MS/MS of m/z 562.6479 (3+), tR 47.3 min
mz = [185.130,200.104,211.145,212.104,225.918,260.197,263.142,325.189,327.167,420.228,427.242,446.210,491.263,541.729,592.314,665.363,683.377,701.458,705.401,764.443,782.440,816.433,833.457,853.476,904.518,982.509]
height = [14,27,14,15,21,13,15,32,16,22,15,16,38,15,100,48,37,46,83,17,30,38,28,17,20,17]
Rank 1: LPNISASVAQLTAC[Carbamidomethyl]IK
Posterior probability: 99%
Monoisotopic mass: 1684.9182 Da | Mass error: +2.2 ppm | Explained intensity: 76% | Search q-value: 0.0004 | Precursor neutral mass: 1684.922 Da | Order not fixed by the main ion series: L1-P2, I4-S7, I15-K16
Labelled peaks: 200.104 [AQ internal], 211.145 [b2], 212.104 [PN internal], 260.197 [y2], 325.189 [b3], 420.228 [y3], 446.210 [LTAC[Carbamidomethyl] internal], 491.263 [y4], 592.314 [y5], 665.363 [b7-H2O], 683.377 [b7], 705.401 [y6], 764.443 [b8-H2O], 782.440 [b8], 816.433 [y7-NH3], 833.457 [y7], 853.476 [b9]

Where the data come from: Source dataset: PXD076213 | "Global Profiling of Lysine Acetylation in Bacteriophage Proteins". Proteins were cut into peptides with trypsin. The fragmentation method was HCD, and the measurements were made on Q Exactive HF.